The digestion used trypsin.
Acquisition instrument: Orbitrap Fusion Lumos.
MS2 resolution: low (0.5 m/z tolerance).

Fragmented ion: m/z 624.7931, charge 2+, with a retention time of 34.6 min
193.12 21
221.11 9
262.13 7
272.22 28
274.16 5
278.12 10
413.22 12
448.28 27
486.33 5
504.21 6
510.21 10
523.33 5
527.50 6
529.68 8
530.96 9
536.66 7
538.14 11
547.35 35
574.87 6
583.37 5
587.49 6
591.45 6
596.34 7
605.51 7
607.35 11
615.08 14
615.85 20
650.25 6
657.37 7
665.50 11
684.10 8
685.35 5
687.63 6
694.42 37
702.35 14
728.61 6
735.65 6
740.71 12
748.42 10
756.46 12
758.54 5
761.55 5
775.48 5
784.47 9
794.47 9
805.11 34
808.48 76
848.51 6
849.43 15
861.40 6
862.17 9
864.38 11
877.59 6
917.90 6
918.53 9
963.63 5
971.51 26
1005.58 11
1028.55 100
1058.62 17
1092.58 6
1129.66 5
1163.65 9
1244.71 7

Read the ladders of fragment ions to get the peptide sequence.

Since the precursor at m/z 624.7931 has charge 2+, its neutral mass is 1247.572 Da.

Reading the y ions from the C-terminus, with water plus a proton (19.018) as the start:
y2 262.13: +243.11 = tentatively D + K/Q, or E + N, or G + W, or R + S, order unknown
y3 448.28: +186.15 = W
y4 547.35: +99.07 = V
y5 694.42: +147.07 = F
y6 808.48: +114.06 = N
y7 971.51: +163.03 = Y
y8 1028.55: +57.04 = G
Spacing between the final y ion and MH+: 220.03 = tentatively G + Y, order unknown

b ions: N-terminus first, starting mass one proton (1.007):
b2 221.11: +220.10 = tentatively G + Y, order unknown
b3 278.12: +57.01 = G
b? 702.35: +424.23 = an unread stretch

Together the steps give (220.10 Da)GYNFVW(243.11 Da), with each open stretch written as its mass.

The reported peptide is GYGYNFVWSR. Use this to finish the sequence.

GY accounts for the 220.10 gap (calc. 220.085).
SR accounts for the 243.11 gap (calc. 243.133).
Calculated mass 1247.572 Da; observed 1247.572 Da.

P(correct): 0.99
Labelled peaks:
a2+	193.12
b2+	221.11
y2+	262.13
b3+	278.12
a4+	413.22
y3+	448.28
y7++	486.33
b5-NH3+	538.14
y4+	547.35
y9++	596.34
prec-H2O++	615.85
b6-NH3+	685.35
y5+	694.42
b6+	702.35
b7-NH3+	784.47
y6+	808.48
y7+	971.51
y8+	1028.55